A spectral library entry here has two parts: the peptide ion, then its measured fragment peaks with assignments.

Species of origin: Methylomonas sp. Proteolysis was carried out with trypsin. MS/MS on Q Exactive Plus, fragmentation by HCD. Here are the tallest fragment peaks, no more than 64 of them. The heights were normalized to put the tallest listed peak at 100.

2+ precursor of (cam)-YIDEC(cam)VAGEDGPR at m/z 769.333
1317.575,6 y12
1204.490,43 y11
1187.467,2 y11-17
1186.479,2 y11-18
1089.463,12 y10
1071.453,3 y10-18
1015.554,3
960.420,13 y9
947.446,4
800.388,10 y8
735.365,2
701.320,20 y7
647.265,3
630.284,12 y6
613.259,2 y6-17
595.266,2
578.245,4 b4
573.255,2
572.303,2
561.270,5
449.203,10 b3
444.220,5 y4
427.193,2 y4-17
413.167,1
405.107,4 int(DEC(cam))
404.182,5
387.187,4
376.149,4
370.209,3
349.188,2
335.175,2
334.176,7 b2
332.160,3
329.193,55 y3
314.097,2
312.165,3 y3-17
306.181,68 a2
299.172,3
298.140,2
289.155,3
287.136,2
272.172,2 y2
265.118,2
261.159,14
255.145,3 y2-17
247.108,2
245.075,2 int(DE)
237.122,1
233.165,3
227.102,2
226.118,2
216.098,2
213.160,8
213.087,3
193.097,100 a1
186.124,3
185.165,8
175.119,5 y1
169.097,4
148.076,9
143.118,4
136.076,15 immonium Y
133.837,2
129.103,4
Confidence in the match: 0.85

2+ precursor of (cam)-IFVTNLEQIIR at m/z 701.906
1232.701,20 y10
1215.673,1 y10-17
1197.722,1
1085.632,40 y9
1069.629,3
1068.615,3 y9-17
1067.620,2 y9-18
1041.602,1
986.563,38 y8
969.536,2 y8-17
968.555,1 y8-18
942.533,2
885.515,10 y7
868.484,1 y7-17
798.438,1
771.472,6 y6
713.468,2
699.370,1
658.388,7 y5
605.342,1
586.284,1
583.395,2
529.346,11 y4
512.322,1 y4-17
458.224,1 int(TNLE)
428.252,1 int(VTNL)
417.251,4 b3
416.264,1
401.288,2 y3
371.193,2 int(LEQ)
329.181,1 int(TNL)
318.181,24 b2
312.154,1
303.178,1
290.186,52 a2
288.203,3 y2
277.156,1
273.160,4
271.175,1 y2-17
258.144,2
249.160,5
247.145,1 int(FV)
245.165,7
242.151,1 int(QI)
219.149,2 int(FV-28)
217.171,2
216.098,2 int(TN)
212.104,1
201.123,2 int(VT)
187.144,1
175.119,12 y1
169.097,2
159.091,1
143.118,100 a1
141.102,1
136.076,8
133.061,4
129.103,2
120.629,2
120.620,1
120.081,10 immonium F
110.072,1
109.621,2
109.613,1
Confidence in the match: 0.85

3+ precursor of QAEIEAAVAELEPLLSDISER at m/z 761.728
1271.684,6 y11
1158.608,12 y10
1140.588,7 y10-18
1029.556,100 y9
1012.507,8 b10
994.491,6 b10-18
932.505,13 y8
922.622,6
883.454,8 b9
819.420,34 y7
812.417,14 b8
795.397,9 b8-17
794.406,5 b8-18
713.344,28 b7
706.336,34 y6
696.325,9 b7-17
695.335,10 b7-18
642.312,7 b6
625.286,6 b6-17
619.309,8 y5
571.273,6 b5
549.332,5
548.356,55
526.291,6 int(PLLSD)
515.286,6 y9^2
504.278,25 y4
486.785,4
443.219,5
442.230,10 b4
425.206,5 b4-17
406.712,10
397.211,5
391.193,9 y3
357.178,4
329.149,8 b3
328.188,10
305.163,8
243.134,15 int(EI)
242.187,11
242.151,5 int(AAV)
229.119,4 int(DI)
226.119,4
215.139,11 int(EI-28)
211.144,19 int(PL)
201.124,6 int(LS)
201.087,19 int(AE)
200.104,4 b2
199.182,6
197.130,7
183.149,24 int(PL-28)
175.119,33 y1
173.081,5
159.092,5
155.082,6
155.071,44
147.113,6
143.119,7
141.055,7
136.076,6
129.103,15
125.061,5
120.081,13
102.056,18 immonium E
101.072,4 a1
Confidence in the match: 0.99